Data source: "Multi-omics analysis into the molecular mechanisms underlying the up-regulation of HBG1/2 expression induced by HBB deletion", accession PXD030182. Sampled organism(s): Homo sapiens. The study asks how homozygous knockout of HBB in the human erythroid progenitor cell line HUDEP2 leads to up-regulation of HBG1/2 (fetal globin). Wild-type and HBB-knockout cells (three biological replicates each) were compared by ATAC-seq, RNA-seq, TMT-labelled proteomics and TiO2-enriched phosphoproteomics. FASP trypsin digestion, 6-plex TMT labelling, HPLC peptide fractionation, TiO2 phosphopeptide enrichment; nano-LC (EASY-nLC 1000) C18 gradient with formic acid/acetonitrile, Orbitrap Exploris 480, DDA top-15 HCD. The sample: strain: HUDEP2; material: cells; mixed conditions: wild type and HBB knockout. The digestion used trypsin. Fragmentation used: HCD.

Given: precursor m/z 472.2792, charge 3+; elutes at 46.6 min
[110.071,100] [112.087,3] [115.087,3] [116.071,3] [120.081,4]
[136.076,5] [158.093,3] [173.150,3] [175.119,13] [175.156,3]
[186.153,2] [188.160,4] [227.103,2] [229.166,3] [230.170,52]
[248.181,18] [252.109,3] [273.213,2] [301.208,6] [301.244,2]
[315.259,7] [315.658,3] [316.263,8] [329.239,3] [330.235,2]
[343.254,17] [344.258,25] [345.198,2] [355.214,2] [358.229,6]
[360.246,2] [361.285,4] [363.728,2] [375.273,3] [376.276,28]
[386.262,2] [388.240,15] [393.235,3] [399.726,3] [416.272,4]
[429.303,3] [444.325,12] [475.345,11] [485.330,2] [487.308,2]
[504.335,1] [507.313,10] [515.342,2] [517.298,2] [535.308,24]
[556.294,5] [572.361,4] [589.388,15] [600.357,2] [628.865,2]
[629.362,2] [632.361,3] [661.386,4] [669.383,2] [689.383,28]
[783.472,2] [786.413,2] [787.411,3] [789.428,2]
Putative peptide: (tmt)-ASFPGHNVK(tmt) (prob. 99%)
Monoisotopic mass: 1413.8134 Da | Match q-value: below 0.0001 | Measured neutral mass: 1413.816 Da | Residues whose order the peaks leave open: none
Peak annotations:
m/z 110.071: imm. H
m/z 120.081: imm. F
m/z 230.170: intact tag
m/z 252.109: int. HN
m/z 273.213: a1
m/z 301.208: b1
m/z 355.214: y4-NH3++
m/z 360.246: a2
m/z 363.728: y4++
m/z 376.276: y1
m/z 388.240: b2
m/z 475.345: y2
m/z 507.313: a3
m/z 517.298: b3-H2O
m/z 535.308: b3
m/z 572.361: y3-NH3
m/z 589.388: y3
m/z 632.361: b4
m/z 661.386: a5
m/z 689.383: b5
m/z 783.472: y5